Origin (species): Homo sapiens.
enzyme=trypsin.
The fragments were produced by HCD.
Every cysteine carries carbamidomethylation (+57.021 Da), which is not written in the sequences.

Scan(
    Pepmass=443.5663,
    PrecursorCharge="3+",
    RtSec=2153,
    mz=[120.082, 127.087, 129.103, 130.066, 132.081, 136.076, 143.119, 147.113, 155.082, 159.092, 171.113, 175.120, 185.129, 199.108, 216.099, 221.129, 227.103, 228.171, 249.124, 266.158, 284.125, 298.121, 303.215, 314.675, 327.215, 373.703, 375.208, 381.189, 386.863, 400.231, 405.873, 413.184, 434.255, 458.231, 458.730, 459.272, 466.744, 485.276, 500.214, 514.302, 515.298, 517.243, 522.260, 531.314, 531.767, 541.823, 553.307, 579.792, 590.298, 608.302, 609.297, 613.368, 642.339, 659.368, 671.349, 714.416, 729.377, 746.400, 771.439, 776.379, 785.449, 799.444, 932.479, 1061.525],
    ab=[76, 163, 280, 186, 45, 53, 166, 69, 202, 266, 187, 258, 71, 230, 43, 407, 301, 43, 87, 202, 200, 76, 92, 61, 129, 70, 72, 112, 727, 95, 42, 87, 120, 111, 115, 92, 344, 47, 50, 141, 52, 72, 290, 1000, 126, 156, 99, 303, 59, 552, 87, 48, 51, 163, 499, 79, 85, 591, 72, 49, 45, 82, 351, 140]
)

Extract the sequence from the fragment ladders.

Neutral mass 1327.677 Da (precursor m/z 443.5663, 3+).

y series from the C-terminal end, starting value H2O + H+ (19.018):
y1 175.120: +156.102 = R
y2 303.215: +128.095 = K
y3 434.255: +131.040 = M
y4 531.314: +97.059 = P
y5 659.368: +128.054 = Q
y6 746.400: +87.032 = S
y7 932.479: +186.079 = W
y8 1061.525: +129.046 = E
Taking the last y ion from MH+ leaves 267.16 = an unread stretch

Combined: [gap 267.16]EWSQPMKR. These steps give only the mass of each gap.

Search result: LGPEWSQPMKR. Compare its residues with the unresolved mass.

267.16 = LGP (calculated 267.158)
Peptide mass: 1327.671 Da (calculated).

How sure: firm
Fragment ions: 127.087 = int GP-CO, 143.119 = a2, 155.082 = int GP, 159.092 = imm. W, 171.113 = b2, 175.120 = y1, 199.108 = int PE-CO, 216.099 = int SQ, 227.103 = int PE, 266.158 = y4^2, 284.125 = int GPE, 303.215 = y2, 373.703 = y6^2, 386.863 = y9^3, 405.873 = y10^3, 413.184 = int PEW, 434.255 = y3, 458.231 = y7-NH3^2, 458.730 = y7-NH3^2 13C, 466.744 = y7^2, 500.214 = int PEWS, 522.260 = y8-H2O^2, 531.314 = y4, 579.792 = y9^2, 608.302 = y10^2, 642.339 = y5-NH3, 659.368 = y5, 729.377 = y6-NH3, 746.400 = y6, 932.479 = y7, 1061.525 = y8